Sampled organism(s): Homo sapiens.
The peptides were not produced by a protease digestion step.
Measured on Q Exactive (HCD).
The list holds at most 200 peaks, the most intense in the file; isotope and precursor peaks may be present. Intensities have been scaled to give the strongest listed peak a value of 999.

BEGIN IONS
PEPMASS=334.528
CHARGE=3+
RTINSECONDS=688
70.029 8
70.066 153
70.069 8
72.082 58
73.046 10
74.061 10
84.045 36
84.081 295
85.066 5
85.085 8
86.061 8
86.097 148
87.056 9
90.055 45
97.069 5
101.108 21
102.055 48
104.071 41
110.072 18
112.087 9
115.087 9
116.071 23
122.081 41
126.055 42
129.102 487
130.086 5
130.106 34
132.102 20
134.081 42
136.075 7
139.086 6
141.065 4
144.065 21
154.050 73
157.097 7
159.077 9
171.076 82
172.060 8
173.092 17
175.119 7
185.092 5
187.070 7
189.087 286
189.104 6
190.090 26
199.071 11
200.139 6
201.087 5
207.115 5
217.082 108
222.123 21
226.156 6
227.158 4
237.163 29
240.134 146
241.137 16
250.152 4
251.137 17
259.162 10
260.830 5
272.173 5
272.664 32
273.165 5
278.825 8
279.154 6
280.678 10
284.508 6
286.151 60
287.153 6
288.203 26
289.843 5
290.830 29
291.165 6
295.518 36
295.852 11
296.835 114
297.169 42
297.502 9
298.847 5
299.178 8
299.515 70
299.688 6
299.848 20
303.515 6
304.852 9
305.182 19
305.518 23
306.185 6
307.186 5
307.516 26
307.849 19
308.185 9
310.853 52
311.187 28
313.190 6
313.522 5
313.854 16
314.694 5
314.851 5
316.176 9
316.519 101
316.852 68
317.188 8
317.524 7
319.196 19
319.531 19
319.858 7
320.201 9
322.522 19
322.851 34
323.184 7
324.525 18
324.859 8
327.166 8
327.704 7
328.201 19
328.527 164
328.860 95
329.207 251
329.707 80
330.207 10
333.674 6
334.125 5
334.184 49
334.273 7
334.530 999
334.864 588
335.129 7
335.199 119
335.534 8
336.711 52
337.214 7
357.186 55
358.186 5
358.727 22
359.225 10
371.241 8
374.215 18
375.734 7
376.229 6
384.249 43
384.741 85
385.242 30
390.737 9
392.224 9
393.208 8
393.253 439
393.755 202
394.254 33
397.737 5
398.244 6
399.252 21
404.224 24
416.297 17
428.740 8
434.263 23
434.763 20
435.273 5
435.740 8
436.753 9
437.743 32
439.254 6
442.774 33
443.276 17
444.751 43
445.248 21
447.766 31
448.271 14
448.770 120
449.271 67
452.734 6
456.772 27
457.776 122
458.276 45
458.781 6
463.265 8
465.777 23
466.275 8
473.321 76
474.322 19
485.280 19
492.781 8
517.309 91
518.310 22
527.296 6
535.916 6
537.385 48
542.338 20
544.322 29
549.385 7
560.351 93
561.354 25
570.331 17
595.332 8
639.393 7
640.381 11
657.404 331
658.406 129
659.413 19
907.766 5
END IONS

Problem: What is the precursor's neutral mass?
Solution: From (m/z − 1.00728) × 3 we get 1000.562 Da.

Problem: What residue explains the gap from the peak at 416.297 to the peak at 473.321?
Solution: Peak-to-peak difference 57.024; matches glycine (G), residue mass 57.021.

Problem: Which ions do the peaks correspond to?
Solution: precursor³⁺ at 334.530; precursor³⁺+i at 334.864; y7²⁺ at 393.253; y6 at 657.404; Imm-K-NH3 at 84.081; a2 at 189.087; y6²⁺ at 329.207; y7²⁺+i at 393.755; precursor-H2O³⁺ at 328.527; Imm-P at 70.066; Imm-L/I at 86.097; y6+i at 658.406; y8²⁺ at 457.776; y8-H2O²⁺ at 448.770; precursor³⁺+2i at 335.199; b2 at 217.082; precursor-H2O³⁺+i at 328.860; y5 at 560.351; y7-NH3²⁺ at 384.741; y6²⁺+i at 329.707; y4 at 473.321; y8-H2O²⁺+i at 449.271; Imm-E at 102.055; y8²⁺+i at 458.276; y7-H2O²⁺ at 384.249; Imm-E-H2O at 84.045; y7²⁺+2i at 394.254; y7-NH3²⁺+i at 385.242; y4²⁺ at 237.163; y2 at 288.203; a2+i at 190.090; y5+i at 561.354; y8³⁺ at 305.518; Imm-K at 101.108; y5-H2O at 542.338; y1 at 132.102; y4+i at 474.322; y6+2i at 659.413; b3²⁺ at 173.092; y3 at 416.297; b2-H2O at 199.071; y6-NH3 at 640.381; y6²⁺+2i at 330.207; y5²⁺ at 280.678; Imm-R-NH3 at 112.087; precursor³⁺+3i at 335.534; b8²⁺ at 435.740; Imm-K-NH3+i at 85.085; b3-H2O at 327.166; y6-H2O at 639.393; PS-CO internal at 157.097; y3-NH3²⁺ at 200.139; y8²⁺+2i at 458.781; KP internal at 226.156; PS internal at 185.092

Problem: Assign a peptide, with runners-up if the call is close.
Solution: SEKPSGKRL (probable)